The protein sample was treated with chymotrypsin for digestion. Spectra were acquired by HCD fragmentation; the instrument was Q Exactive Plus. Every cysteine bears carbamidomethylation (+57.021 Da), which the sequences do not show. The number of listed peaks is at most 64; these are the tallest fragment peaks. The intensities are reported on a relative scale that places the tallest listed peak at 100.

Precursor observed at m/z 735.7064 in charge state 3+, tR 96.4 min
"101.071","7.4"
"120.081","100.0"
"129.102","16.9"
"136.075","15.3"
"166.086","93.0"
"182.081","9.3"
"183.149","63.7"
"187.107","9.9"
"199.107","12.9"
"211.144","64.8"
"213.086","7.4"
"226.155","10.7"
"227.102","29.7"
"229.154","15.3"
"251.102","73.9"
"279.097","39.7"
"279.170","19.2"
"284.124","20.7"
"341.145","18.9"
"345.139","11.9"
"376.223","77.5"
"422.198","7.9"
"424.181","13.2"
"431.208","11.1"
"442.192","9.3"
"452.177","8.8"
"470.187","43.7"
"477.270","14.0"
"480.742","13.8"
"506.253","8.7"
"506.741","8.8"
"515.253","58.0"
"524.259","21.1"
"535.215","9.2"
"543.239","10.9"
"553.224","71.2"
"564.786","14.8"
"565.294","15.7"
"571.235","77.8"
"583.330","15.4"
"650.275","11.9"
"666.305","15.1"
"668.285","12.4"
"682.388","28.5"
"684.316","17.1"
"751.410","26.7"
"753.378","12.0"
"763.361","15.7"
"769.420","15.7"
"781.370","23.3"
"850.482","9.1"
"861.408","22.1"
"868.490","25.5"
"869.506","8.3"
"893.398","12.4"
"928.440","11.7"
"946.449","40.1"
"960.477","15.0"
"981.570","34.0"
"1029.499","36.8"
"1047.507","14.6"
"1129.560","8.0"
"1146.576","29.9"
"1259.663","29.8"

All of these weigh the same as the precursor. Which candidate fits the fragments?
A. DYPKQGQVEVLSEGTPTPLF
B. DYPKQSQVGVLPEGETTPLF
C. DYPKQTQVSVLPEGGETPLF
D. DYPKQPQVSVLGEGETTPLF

(C)

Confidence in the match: secure
Annotated peaks: y1 (166.086); y2 (279.170); y3 (376.223); y4 (477.270); y9 (946.449); b2 (279.097); b7 (861.408); b7(2+) (431.208); b8 (960.477); b8(2+) (480.742); b9 (1047.507); b9(2+) (524.259); b10 (1146.576); b11 (1259.663); y9-H2O (928.440); b7-H2O(2+) (422.198); b9-H2O (1029.499); b9-H2O(2+) (515.253); b10-NH3 (1129.560); b10-H2O(2+) (564.786); a2 (251.102); internal LP-CO (183.149); internal VS (187.107); internal TP (199.107); internal LP (211.144); internal PK (226.155); internal PE (227.102); internal PEG (284.124); internal PEGG (341.145); internal GGET (345.139); internal PEGGE (470.187); internal PEGGET (571.235); internal PKQTQV (682.388); Imm-Q (101.071); Imm-F (120.081); Imm-Y (136.075)